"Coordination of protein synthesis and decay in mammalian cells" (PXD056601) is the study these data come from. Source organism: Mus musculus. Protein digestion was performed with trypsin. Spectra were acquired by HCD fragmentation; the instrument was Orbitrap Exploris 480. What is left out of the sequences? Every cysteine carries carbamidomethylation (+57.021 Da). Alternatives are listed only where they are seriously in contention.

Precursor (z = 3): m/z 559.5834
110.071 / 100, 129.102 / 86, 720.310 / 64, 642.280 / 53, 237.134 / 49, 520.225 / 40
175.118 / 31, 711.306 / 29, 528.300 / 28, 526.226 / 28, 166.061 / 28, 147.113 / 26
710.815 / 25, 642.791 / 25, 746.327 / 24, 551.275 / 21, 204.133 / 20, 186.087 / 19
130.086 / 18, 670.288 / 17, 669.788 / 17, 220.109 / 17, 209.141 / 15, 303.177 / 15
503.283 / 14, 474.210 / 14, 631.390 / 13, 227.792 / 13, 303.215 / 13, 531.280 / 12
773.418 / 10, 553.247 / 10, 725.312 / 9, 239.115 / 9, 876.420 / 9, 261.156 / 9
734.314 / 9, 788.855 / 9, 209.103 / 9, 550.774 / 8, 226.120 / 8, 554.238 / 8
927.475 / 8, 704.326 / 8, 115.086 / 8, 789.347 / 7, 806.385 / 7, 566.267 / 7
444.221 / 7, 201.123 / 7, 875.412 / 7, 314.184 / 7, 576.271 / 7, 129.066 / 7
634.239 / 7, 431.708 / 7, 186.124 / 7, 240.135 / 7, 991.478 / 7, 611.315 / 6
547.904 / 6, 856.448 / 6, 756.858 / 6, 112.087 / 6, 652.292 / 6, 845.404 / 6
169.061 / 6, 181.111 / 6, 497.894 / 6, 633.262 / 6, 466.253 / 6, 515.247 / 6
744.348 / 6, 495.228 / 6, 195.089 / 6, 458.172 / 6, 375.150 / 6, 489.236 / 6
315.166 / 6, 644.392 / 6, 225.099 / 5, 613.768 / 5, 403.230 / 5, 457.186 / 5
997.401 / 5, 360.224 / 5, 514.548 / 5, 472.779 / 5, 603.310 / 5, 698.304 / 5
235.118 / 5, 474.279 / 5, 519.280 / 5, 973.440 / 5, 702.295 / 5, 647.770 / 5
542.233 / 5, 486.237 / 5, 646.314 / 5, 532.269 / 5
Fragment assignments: 175.118 y1 | 303.177 y2 | 489.236 y4 | 576.271 y5 | 704.326 y6 | 613.768 y12(2+) | 642.280 y13(2+) | 710.815 y14(2+) | 474.210 y14(3+) | 746.327 y15(2+) | 186.087 b2 | 702.295 y14-NH3(2+) | 169.061 b2-NH3 | 239.115 b3-H2O | 520.225 b6-H2O | 542.233 b12-H2O(2+) | 315.166 internal SGGL | 110.071 H immonium | 112.087 R-NH3 immonium
Possible peptides:
#1 GQAHGSGGLGEQSGEQR + a sodium ion in place of a proton (+21.982 Da) (site open): 0.90
Species: Mus musculus
Observed mass: 1675.728 Da